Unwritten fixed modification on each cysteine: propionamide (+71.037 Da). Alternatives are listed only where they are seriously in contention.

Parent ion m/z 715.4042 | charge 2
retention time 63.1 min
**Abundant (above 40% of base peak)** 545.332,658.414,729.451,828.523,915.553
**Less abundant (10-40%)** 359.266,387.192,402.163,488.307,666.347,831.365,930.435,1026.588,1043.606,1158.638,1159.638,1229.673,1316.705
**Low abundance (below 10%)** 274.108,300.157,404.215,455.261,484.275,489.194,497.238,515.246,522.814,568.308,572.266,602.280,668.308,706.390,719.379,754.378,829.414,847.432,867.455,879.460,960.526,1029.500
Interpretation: ISADQSVALGELVK
Match confidence: 99%
Elemental formula: C62H108N16O22
Theoretical neutral mass: 1428.7824 Da
Explained intensity: 80%
Cleavages seen: 11 of 13
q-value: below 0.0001
Species: Homo sapiens
Neutral mass: 1428.794 Da
Order not shown by the fragments: L12-K14
Fragment ions: 729.45 is y7; 915.55 is y9; 828.52 is y8; 545.33 is y5; 658.41 is y6; 1043.61 is y10; 1159.64 is y11 M+1; 1158.64 is y11; 402.16 is int(SADQ); 1316.71 is y13; 1229.67 is y12; 488.31 is y4; 387.19 is b4; 1026.59 is y10-17; 359.27 is y3; 497.24 is b5-18; 706.39 is prec-18^2; 602.28 is b6; 300.16 is int(LGE); 515.25 is b5; 754.38 is b8-18; 867.46 is b9-18

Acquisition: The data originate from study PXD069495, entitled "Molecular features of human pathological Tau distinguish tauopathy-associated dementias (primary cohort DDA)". The origin of the sample is Homo sapiens. Enzyme used for proteolysis: trypsin. Analysis was carried out on timsTOF Pro.